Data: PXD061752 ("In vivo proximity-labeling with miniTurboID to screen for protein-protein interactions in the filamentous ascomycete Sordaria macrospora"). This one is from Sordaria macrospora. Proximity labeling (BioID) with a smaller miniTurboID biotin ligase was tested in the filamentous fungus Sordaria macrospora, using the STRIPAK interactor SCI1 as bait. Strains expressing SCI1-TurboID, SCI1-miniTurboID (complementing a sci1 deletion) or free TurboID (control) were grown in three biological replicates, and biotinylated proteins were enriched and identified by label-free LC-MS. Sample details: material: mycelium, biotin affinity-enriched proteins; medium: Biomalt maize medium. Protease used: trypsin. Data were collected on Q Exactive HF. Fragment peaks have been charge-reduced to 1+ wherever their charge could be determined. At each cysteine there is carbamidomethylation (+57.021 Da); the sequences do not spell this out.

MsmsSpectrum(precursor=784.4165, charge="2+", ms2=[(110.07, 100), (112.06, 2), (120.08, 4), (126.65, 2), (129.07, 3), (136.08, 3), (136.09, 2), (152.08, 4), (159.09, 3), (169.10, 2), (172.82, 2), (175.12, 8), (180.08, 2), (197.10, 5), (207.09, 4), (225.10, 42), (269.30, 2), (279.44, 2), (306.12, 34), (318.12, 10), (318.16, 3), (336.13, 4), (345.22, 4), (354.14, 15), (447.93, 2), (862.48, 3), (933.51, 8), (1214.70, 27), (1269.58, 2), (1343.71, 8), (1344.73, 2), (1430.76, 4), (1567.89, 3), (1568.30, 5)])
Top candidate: HSEPALAFQLELGR - 0.99
Molecular formula: C70H110N20O21; Precursor error: +1.9 ppm; Matched intensity: 72%; Cleavages seen: 7 of 13; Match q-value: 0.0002; Protein match: Biotin carboxylase (SMACR_09567, A0A8S8ZG96); Residues: 1309-1322; Taxon: Sordaria macrospora; Observed mass: 1566.818 Da; Residues the ladder does not order: P4-L6, F8-E11, L12-G13
Interpreted peaks: H immonium (110.07); F immonium (120.08); PA internal (169.10); y1 (175.12); a2 (197.10); b2-H2O (207.09); b2 (225.10); b3-H2O (336.13); y3 (345.22); b3 (354.14); y7 (862.48); y8 (933.51); y11 (1214.70); y12 (1343.71); y13 (1430.76)